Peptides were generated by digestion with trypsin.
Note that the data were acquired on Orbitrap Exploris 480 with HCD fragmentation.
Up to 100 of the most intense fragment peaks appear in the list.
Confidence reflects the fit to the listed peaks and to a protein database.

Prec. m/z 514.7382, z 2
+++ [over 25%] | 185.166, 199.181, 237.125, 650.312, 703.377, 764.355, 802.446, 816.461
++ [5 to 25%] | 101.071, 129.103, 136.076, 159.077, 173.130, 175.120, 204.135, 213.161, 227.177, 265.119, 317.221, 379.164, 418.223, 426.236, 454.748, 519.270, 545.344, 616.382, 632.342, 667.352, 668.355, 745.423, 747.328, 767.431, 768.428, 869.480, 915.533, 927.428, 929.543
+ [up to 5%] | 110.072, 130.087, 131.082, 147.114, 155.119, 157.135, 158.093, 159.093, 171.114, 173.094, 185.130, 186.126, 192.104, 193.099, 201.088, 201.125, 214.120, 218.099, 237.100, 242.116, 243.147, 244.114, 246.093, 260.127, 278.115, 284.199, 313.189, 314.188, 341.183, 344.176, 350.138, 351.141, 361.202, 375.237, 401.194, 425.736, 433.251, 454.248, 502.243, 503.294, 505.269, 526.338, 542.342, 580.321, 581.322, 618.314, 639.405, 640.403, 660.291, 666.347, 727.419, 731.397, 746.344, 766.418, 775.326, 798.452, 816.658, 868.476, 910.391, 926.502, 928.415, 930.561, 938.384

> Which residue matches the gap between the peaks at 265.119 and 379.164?
They sit 114.045 apart, and that matches asparagine (N) (residue mass 114.043).

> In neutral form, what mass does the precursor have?
By the relation M = (m/z − 1.00728) × 2, M is 1027.462 Da.

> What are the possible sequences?
TYNMTGWR
Assignment confidence: almost certain

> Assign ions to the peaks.
136.076	Y immonium
158.093	y1-NH3
159.093	W immonium
175.120	y1
237.125	a2
265.119	b2
344.176	y2-NH3
361.202	y2
379.164	b3
401.194	y3-NH3
418.223	y3
502.243	y4-NH3
519.270	y4
650.312	y5
746.344	y6-H2O
747.328	y6-NH3
764.355	y6
910.391	y7-NH3
927.428	y7

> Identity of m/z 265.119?
The peak at m/z 265.119 is assigned to b2, which represents the first 2 residues (TY), charge 1+.